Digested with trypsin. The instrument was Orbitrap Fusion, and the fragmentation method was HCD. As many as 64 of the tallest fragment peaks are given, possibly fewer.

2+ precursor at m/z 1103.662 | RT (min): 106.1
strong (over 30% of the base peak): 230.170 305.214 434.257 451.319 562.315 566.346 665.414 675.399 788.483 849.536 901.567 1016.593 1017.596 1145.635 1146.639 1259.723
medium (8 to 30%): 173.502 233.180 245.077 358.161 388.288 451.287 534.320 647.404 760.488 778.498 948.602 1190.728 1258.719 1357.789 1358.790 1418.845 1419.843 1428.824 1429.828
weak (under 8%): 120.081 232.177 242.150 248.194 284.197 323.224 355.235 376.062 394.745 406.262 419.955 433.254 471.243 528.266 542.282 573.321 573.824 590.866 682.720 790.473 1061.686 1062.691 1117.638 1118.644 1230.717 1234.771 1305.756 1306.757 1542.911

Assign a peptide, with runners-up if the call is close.
(+304.21)-EQLLLDELVALVDK(+304.21), 0.99

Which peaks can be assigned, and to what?
451.32,y1
566.35,y2
665.41,y3
778.50,y4
849.54,y5
948.60,y6
1061.69,y7
1190.73,y8
1305.76,y9
1418.85,y10
434.26,b1
562.32,b2
675.40,b3
788.48,b4
901.57,b5
1016.59,b6
1145.64,b7
1258.72,b8
1357.79,b9
1428.82,b10
760.49,y4-H2O
406.26,a1
534.32,a2
647.40,a3
1117.64,a7
1230.72,a8
242.15,int QL
245.08,int DE
284.20,int LVA
355.24,int QLL
358.16,int LDE
471.24,int LLDE
305.21,intact tag
1017.60,b6 iso1
1062.69,y7 iso1
1118.64,a7 iso1
1146.64,b7 iso1
1419.84,y10 iso1

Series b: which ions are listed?
b1, b2, b3, b4, b5, b6, b7, b8, b9 and b10.

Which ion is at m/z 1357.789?
The peak at m/z 1357.789 comes from b9, that is, the first 9 residues (EQLLLDELV), charge 1+.

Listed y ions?
y1, y2, y3, y4, y5, y6, y7, y8, y9 and y10.

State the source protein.
EH domain binding protein 1 (Ehbp1, F1LVX2), residues 1171 to 1184.